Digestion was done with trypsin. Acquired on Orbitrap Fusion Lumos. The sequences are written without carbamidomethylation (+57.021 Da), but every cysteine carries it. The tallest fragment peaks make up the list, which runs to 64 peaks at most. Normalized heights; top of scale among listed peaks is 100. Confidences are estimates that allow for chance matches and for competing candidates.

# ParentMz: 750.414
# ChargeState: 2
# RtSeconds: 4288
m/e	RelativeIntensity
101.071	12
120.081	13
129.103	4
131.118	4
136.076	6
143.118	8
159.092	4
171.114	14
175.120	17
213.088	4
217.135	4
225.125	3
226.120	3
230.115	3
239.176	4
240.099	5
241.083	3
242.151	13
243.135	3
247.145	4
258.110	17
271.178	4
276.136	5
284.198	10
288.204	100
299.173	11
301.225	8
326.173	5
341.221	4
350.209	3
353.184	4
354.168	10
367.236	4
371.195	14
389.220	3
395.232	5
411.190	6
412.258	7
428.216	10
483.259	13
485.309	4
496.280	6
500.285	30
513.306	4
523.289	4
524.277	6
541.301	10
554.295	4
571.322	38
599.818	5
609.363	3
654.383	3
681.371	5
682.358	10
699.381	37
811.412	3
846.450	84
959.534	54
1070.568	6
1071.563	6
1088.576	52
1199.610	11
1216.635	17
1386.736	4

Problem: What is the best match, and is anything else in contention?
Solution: LGLQELFQAPDLR (almost certain)

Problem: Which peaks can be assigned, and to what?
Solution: 101.071 -> imm Q, 120.081 -> imm F, 143.118 -> a_2, 171.114 -> b_2, 175.120 -> y_1, 213.088 -> internal PD, 225.125 -> internal EL-H2O, 230.115 -> internal QE-CO, 240.099 -> internal QE-H2O, 242.151 -> internal LQ, 243.135 -> internal EL, 258.110 -> internal QE, 271.178 -> y_2-NH3, 276.136 -> internal FQ, 284.198 -> b_3, 288.204 -> y_2, 299.173 -> internal GLQ, 326.173 -> internal PDL, 353.184 -> internal LQE-H2O, 371.195 -> internal LQE, 389.220 -> internal LFQ, 395.232 -> b_4-NH3, 412.258 -> b_4, 428.216 -> internal GLQE, 483.259 -> y_4-NH3, 500.285 -> y_4, 513.306 -> a_5, 523.289 -> b_5-H2O, 524.277 -> b_5-NH3, 541.301 -> b_5, 554.295 -> y_5-NH3, 571.322 -> y_5, 599.818 -> y_10-H2O(2+), 654.383 -> b_6, 681.371 -> y_6-H2O, 682.358 -> y_6-NH3, 699.381 -> y_6, 846.450 -> y_7, 959.534 -> y_8, 1070.568 -> y_9-H2O, 1071.563 -> y_9-H2O isotope, 1088.576 -> y_9, 1199.610 -> y_10-NH3, 1216.635 -> y_10, 1386.736 -> y_12

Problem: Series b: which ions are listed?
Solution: b2, b3, b4, b5 and b6.

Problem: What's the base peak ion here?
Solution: m/z 288.204: y_2, the last 2 residues (LR), charge 1+.

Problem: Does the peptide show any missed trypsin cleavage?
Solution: Missed sites: 0.